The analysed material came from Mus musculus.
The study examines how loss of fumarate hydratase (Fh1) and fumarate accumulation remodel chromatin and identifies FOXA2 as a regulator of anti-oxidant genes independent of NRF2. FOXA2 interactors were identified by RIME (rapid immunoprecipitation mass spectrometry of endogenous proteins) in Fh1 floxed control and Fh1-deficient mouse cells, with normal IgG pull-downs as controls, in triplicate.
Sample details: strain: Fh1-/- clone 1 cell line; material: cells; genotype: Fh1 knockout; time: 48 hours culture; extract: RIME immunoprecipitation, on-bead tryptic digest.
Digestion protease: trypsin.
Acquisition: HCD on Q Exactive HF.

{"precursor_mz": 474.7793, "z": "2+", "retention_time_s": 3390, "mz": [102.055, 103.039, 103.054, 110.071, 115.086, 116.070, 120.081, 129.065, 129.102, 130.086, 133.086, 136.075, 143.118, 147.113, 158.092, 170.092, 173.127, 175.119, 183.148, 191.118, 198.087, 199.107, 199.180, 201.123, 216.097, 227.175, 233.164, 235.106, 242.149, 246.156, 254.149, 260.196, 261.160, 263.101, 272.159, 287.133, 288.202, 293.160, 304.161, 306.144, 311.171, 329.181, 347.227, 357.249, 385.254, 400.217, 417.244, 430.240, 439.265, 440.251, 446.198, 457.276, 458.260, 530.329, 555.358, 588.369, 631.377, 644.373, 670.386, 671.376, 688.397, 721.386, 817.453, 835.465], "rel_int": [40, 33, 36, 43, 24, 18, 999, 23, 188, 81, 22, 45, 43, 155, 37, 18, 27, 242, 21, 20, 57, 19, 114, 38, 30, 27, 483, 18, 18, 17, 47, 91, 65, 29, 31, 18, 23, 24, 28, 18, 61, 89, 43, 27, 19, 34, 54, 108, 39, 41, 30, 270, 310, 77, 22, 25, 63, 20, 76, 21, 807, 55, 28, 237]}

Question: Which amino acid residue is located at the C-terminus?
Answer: It is arginine (R).

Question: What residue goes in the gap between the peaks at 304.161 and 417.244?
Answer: The spacing of 113.083 matches leucine or isoleucine (L/I), whose residue mass is 113.084.

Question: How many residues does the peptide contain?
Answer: The peptide has 8 residues.

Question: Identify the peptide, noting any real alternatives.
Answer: LFGTLLER (0.98)

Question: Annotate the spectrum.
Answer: E immonium at 102.055, F immonium at 120.081, y1-NH3 at 158.092, y1 at 175.119, int. LL-CO at 199.180, int. LL at 227.175, a2 at 233.164, int. GTL-H2O at 254.149, b2 at 261.160, int. GTL at 272.159, y2-NH3 at 287.133, y2 at 304.161, int. FGT at 306.144, y3-NH3 at 400.217, y3 at 417.244, y4 at 530.329, y5 at 631.377, y6-H2O at 670.386, y6-NH3 at 671.376, y6 at 688.397, y7-H2O at 817.453, y7 at 835.465

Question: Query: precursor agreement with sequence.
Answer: Error in ppm: 0.0 (calculated m/z 474.7793).

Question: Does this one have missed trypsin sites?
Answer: It has none.